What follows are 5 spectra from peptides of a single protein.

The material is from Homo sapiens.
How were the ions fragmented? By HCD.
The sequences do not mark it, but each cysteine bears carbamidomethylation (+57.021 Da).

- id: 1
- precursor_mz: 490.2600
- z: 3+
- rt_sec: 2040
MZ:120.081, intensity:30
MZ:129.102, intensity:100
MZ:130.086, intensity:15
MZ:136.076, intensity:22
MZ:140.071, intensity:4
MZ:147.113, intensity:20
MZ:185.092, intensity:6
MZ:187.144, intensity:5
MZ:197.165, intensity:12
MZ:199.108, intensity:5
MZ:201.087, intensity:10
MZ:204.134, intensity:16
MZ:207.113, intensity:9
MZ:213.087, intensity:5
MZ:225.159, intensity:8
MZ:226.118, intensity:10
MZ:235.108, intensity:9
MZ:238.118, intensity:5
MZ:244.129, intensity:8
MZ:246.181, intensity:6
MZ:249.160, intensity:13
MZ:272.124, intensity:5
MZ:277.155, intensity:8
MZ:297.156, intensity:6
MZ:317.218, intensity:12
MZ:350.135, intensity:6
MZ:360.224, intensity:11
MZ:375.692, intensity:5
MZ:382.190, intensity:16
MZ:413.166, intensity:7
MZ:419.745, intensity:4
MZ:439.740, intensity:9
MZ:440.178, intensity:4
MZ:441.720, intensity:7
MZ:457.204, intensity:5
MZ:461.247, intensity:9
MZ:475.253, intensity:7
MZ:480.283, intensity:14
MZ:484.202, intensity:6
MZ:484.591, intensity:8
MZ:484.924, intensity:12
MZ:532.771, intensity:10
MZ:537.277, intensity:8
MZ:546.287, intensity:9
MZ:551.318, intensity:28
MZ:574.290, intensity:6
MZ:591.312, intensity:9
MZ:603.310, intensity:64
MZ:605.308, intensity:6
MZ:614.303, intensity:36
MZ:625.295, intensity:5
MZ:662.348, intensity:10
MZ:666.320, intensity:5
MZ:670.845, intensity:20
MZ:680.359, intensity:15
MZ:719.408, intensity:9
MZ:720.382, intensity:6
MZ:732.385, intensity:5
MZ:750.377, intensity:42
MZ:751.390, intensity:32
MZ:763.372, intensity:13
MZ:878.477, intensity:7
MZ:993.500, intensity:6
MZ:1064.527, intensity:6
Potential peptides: {"KLYADKFGADNVK": "highly likely, 90%"}
Fragment annotation: [(147.11, "y1"), (246.18, "y2"), (360.22, "y3"), (475.25, "y4"), (546.29, "y5"), (603.31, "y6"), (750.38, "y7"), (375.69, "y7++"), (878.48, "y8"), (439.74, "y8++"), (993.50, "y9"), (1064.53, "y10"), (532.77, "y10++"), (614.30, "y11++"), (670.85, "y12++"), (591.31, "b5"), (719.41, "b6"), (129.10, "y1-H2O"), (130.09, "y1-NH3"), (225.16, "b2-NH3"), (574.29, "b5-NH3"), (484.59, "precursor-NH3+++"), (207.11, "int YA-CO"), (235.11, "int YA"), (244.13, "int DK"), (249.16, "int LY-CO"), (277.16, "int LY"), (350.14, "int YAD"), (120.08, "Imm-F"), (136.08, "Imm-Y"), (484.92, "precursor-NH3+++ 13C")]

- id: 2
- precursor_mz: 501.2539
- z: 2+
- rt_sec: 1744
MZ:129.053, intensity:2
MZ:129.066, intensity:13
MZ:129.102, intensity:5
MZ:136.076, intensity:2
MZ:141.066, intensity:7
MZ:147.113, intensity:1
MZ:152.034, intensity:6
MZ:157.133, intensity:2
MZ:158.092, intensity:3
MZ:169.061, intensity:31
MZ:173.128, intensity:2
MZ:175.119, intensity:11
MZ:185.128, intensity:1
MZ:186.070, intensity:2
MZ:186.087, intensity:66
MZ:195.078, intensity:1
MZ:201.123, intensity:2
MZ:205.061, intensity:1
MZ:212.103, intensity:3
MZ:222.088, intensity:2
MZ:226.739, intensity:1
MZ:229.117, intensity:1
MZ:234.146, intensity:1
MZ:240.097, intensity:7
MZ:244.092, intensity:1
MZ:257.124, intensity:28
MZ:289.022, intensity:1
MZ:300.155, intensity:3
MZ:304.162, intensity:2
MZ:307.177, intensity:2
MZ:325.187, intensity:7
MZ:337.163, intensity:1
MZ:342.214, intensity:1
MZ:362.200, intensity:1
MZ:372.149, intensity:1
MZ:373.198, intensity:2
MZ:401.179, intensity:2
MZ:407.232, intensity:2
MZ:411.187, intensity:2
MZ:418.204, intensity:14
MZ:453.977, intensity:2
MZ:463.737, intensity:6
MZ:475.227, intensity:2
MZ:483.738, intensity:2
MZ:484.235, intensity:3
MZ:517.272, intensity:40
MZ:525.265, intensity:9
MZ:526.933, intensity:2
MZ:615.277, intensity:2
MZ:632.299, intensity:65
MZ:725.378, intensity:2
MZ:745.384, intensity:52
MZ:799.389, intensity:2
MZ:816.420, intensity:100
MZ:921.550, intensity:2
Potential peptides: {"GQALDVNER": "almost certain, 99%"}
Fragment annotation: [(175.12, "y1"), (304.16, "y2"), (418.20, "y3"), (517.27, "y4"), (632.30, "y5"), (745.38, "y6"), (373.20, "y6++"), (816.42, "y7"), (186.09, "b2"), (257.12, "b3"), (401.18, "y3-NH3"), (615.28, "y5-NH3"), (799.39, "y7-NH3"), (463.74, "y8-H2O++"), (169.06, "b2-NH3"), (240.10, "b3-NH3"), (158.09, "a2"), (157.13, "int AL-CO"), (185.13, "int AL"), (201.12, "int LD-CO"), (229.12, "int LD"), (244.09, "int NE"), (300.16, "int ALD")]

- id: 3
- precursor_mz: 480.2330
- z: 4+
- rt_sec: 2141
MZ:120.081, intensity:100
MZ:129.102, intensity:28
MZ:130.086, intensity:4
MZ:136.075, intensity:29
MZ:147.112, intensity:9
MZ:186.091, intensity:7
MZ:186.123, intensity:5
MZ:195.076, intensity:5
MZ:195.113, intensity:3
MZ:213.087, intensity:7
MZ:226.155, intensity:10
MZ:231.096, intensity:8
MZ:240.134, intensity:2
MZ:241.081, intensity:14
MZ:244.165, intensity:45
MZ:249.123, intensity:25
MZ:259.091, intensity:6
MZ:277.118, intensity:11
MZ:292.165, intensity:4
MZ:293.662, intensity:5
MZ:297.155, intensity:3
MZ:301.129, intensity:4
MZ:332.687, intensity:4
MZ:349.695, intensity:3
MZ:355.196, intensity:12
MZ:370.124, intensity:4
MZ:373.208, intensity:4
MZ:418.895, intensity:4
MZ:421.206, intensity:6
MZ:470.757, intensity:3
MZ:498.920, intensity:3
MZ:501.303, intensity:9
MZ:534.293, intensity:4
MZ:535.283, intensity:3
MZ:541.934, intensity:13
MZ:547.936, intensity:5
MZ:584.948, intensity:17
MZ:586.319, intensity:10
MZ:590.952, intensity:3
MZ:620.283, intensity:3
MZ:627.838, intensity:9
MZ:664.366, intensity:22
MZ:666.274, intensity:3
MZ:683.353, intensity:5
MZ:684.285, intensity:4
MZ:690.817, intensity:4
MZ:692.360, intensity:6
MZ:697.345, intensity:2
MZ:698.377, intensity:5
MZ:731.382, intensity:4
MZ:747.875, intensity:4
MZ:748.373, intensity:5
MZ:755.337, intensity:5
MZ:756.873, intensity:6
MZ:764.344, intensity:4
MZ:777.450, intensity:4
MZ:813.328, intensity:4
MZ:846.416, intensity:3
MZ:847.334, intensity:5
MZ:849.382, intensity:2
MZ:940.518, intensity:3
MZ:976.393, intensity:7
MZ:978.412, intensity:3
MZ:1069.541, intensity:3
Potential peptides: {"FEEEEGKEYIYKEPK": "almost certain, 99%"}
Fragment annotation: [(147.11, "y1"), (244.17, "y2"), (373.21, "y3"), (501.30, "y4"), (664.37, "y5"), (332.69, "y5++"), (777.45, "y6"), (940.52, "y7"), (470.76, "y7++"), (535.28, "y8++"), (627.84, "y10++"), (418.90, "y10+++"), (692.36, "y11++"), (547.94, "y13+++"), (590.95, "y14+++"), (277.12, "b2"), (978.41, "b8"), (129.10, "y1-H2O"), (130.09, "y1-NH3"), (226.16, "y2-H2O"), (355.20, "y3-H2O"), (683.35, "y11-H2O++"), (747.88, "y12-H2O++"), (748.37, "y12-NH3++"), (249.12, "a2"), (186.12, "int GK"), (231.10, "int EE-CO"), (241.08, "int EE-H2O"), (259.09, "int EE"), (292.17, "int YK"), (421.21, "int KEY"), (534.29, "int KEYI"), (120.08, "Imm-F"), (136.08, "Imm-Y")]

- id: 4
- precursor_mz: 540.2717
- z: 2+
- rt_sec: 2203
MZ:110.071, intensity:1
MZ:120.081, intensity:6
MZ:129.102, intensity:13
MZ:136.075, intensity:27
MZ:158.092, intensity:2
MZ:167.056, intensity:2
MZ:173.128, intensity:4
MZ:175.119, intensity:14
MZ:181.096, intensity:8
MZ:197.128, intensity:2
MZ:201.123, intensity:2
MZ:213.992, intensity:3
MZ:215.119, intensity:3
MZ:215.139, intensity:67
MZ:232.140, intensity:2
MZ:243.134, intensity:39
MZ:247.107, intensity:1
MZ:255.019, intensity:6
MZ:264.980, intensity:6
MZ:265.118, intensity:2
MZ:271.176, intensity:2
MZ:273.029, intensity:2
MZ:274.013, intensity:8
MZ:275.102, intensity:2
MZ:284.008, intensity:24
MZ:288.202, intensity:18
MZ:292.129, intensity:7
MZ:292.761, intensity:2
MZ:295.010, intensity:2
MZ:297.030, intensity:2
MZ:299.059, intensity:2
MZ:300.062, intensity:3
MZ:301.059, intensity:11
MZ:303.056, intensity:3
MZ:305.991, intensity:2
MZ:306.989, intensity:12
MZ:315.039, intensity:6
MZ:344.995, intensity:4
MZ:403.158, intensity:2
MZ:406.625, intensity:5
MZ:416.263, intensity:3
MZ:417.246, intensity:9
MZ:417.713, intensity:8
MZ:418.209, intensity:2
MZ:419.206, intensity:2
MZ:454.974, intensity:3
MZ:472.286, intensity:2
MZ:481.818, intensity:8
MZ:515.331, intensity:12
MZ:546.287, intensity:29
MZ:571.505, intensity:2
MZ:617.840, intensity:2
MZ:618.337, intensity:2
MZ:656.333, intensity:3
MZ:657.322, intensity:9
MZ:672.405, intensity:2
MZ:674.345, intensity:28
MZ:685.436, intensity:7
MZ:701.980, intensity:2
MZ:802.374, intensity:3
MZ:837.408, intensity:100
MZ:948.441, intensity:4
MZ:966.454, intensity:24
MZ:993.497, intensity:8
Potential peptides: {"LEYQEELR": "almost certain, 99%"}
Fragment annotation: [(175.12, "y1"), (288.20, "y2"), (417.25, "y3"), (546.29, "y4"), (674.35, "y5"), (837.41, "y6"), (419.21, "y6++"), (966.45, "y7"), (243.13, "b2"), (158.09, "y1-NH3"), (271.18, "y2-NH3"), (656.33, "y5-H2O"), (657.32, "y5-NH3"), (948.44, "y7-H2O"), (215.14, "a2"), (292.13, "int YQ"), (136.08, "Imm-Y")]

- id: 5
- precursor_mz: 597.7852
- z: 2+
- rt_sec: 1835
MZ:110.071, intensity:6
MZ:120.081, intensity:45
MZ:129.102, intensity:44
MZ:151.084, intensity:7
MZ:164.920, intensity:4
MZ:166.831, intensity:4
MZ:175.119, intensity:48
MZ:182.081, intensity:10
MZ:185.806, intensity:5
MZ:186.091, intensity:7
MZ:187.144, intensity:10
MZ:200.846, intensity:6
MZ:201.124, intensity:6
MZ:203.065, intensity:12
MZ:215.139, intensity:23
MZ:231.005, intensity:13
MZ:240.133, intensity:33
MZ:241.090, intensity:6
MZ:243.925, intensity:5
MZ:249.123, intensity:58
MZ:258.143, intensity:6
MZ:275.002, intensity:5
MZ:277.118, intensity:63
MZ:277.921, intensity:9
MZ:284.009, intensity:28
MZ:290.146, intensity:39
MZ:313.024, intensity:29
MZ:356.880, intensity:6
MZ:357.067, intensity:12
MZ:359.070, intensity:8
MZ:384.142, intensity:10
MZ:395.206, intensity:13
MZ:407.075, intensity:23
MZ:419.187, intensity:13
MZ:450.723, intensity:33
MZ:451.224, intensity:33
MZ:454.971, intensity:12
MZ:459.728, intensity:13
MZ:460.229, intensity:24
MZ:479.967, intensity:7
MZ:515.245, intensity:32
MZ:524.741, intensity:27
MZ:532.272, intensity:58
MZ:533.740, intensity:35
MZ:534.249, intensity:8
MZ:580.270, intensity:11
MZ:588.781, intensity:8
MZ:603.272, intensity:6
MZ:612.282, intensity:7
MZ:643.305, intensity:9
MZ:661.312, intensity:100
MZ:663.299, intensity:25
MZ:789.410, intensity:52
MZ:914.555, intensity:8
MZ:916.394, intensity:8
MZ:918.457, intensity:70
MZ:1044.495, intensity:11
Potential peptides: {"FEEKEIEDR": "almost certain, 99%"}
Fragment annotation: [(175.12, "y1"), (290.15, "y2"), (419.19, "y3"), (532.27, "y4"), (661.31, "y5"), (789.41, "y6"), (395.21, "y6++"), (918.46, "y7"), (459.73, "y7++"), (277.12, "b2"), (534.25, "b4"), (663.30, "b5"), (515.25, "y4-NH3"), (643.31, "y5-H2O"), (450.72, "y7-H2O++"), (249.12, "a2"), (588.78, "precursor-H2O++"), (240.13, "int EK-H2O"), (258.14, "int EK"), (120.08, "Imm-F"), (451.22, "y7-H2O++ 13C")]

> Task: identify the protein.
Dedicator of cytokinesis protein 10 (DOCK10, Q96BY6).